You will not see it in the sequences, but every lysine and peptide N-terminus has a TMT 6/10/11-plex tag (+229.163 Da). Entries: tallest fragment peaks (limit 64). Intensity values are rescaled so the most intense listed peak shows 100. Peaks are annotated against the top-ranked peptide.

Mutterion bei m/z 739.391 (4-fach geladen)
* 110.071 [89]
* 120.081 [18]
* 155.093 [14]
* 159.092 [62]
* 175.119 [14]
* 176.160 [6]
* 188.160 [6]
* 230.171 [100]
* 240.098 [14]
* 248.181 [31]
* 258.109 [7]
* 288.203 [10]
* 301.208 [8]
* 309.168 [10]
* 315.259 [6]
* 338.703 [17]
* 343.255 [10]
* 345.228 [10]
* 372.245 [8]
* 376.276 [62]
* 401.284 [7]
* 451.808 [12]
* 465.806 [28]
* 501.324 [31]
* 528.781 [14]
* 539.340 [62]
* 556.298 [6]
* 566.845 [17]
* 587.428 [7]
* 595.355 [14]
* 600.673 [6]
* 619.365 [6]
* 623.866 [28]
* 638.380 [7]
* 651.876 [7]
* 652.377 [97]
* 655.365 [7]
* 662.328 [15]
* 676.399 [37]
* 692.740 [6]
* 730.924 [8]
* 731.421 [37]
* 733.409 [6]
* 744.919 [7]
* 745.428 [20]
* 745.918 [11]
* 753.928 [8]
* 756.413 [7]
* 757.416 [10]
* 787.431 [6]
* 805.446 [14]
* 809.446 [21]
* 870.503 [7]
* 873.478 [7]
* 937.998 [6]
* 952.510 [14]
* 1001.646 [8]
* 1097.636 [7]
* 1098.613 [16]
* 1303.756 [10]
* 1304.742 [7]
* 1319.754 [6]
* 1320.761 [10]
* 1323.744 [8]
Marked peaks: y1 +K = 376.276, y2 +Y = 539.340, y3 +H = 676.399, y3^2 = 338.703, y4 +E = 805.446, y5 +F = 952.510, b1 +K = 587.428, b3^2 +LT = 401.284, b4^2 +E = 465.806, b5 +A = 1001.646, b5^2 = 501.324, b6^2 +M = 566.845, b7^2 +G = 595.355, b8^2 +G = 623.866, b9 +G = 1303.756, b9^2 = 652.377, b11^2 +WQ = 809.446, b12^2 +Q = 873.478, b13^2 +E = 937.998, y4-H2O = 787.431, int QE-H2O = 240.098, int QE = 258.109, imm(H) = 110.071, imm(F) = 120.081, imm(W) = 159.092, whole tag = 230.171
Candidate sequences:
1) KLTEAMGGGWQQEQFEHYK (confidence 0.99)
Formula: C125[13C]12H207N30[15N]3O37S
Calculated monoisotopic mass: 2953.5365 Da
Intensity explained: 67%
Backbone bonds with an ion: 16 of 18
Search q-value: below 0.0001
Protein: Switch-associated protein 70 (SWAP70, Q9UH65)
Neutral mass: 2953.535 Da

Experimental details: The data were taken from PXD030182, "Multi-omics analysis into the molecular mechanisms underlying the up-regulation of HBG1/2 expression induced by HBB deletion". Sample from Homo sapiens. Experimental condition: strain: HUDEP2; material: cells; mixed conditions: wild type and HBB knockout. The sample was digested using trypsin. The fragmentation method was HCD, and the measurements were made on LTQ Orbitrap.